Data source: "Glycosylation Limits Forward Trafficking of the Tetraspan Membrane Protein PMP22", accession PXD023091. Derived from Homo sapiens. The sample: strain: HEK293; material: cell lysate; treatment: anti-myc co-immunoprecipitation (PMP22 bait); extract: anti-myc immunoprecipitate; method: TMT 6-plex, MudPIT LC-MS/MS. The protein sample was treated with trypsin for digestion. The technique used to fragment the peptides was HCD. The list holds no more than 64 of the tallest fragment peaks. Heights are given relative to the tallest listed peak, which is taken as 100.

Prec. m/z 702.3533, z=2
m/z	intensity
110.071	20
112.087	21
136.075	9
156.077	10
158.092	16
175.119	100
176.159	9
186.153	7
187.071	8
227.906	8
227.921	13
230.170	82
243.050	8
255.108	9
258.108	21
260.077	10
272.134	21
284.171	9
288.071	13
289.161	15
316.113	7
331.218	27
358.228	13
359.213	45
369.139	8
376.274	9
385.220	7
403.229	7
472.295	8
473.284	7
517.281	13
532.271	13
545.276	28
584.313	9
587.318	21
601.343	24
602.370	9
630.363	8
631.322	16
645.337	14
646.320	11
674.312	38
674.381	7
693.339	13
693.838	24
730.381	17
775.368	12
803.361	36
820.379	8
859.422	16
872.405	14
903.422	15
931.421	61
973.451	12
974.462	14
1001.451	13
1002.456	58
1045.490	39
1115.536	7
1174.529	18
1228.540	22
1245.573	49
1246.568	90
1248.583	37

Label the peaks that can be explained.
175.119 [y(1) +R], 289.161 [y(2) +N], 473.284 [y(4) +AI], 601.343 [y(5) +Q], 730.381 [y(6) +E], 859.422 [y(7) +E], 1045.490 [y(9) +GE], 359.213 [b(1) +[TMT6plex]-E], 545.276 [b(3) +GE], 674.312 [b(4) +E], 803.361 [b(5) +E], 931.421 [b(6) +Q], 1002.456 [b(7) +A], 1115.536 [b(8) +I], 158.092 [y(1)-NH3], 272.134 [y(2)-NH3], 385.220 [y(3)-NH3], 584.313 [y(5)-NH3], 331.218 [a(1)], 517.281 [a(3)], 646.320 [a(4)], 775.368 [a(5)], 903.422 [a(6)], 974.462 [a(7)], 693.339 [parent-H2O^2+], 693.838 [parent-NH3^2+], 187.071 [int. GE], 258.108 [int. EQ], 316.113 [int. GEE], 112.087 [imm R-NH3], 230.170 [cleaved tag]

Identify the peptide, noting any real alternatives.
  [TMT6plex]-EGEEEQAINR	high

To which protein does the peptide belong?
HEAT repeat-containing protein 1 (HEATR1, Q9H583), residues 1658 to 1667.

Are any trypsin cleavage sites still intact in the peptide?
No, none.

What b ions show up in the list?
b1, b3, b4, b5, b6, b7 and b8.

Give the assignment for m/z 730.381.
Peak m/z 730.381 -> y(6): the last 6 residues (EQAINR), charge 1+.